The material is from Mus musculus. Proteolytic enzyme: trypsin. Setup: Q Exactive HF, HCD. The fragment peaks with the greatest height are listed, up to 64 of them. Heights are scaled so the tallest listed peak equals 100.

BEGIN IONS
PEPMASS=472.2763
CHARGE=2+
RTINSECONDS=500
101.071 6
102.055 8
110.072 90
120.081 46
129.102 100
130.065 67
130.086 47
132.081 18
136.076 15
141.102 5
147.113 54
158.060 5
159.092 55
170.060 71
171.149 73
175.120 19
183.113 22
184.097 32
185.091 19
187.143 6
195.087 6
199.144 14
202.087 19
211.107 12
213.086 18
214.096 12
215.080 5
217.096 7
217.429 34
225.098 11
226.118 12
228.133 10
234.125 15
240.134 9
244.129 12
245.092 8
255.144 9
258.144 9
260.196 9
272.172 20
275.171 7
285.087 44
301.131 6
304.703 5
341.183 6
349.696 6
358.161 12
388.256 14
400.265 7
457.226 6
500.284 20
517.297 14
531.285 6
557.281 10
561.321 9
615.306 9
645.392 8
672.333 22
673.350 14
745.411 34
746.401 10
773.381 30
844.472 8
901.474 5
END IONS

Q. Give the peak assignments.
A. 147.11 y1+, 275.17 y2+, 388.26 y3+, 517.30 y4+, 745.41 y5+, 844.47 y6+, 199.14 b2+, 129.10 y1-H2O+, 130.09 y1-NH3+, 258.14 y2-NH3+, 171.15 a2+, 457.23 int. VK[Succinyl]E, 101.07 Imm-Q, 102.06 Imm-E

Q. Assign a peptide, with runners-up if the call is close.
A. VVK[Succinyl]ELQK
Est. probability: 0.99

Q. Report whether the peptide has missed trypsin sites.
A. None were missed.

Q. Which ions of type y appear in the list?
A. y1, y2, y3, y4, y5 and y6.

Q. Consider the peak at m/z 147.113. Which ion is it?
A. The m/z 147.113 peak is y1+, meaning the last residue (K), charge 1+.

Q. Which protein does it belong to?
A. Malonyl-CoA decarboxylase, mitochondrial (Mlycd, Q99J39), residues 310 to 316.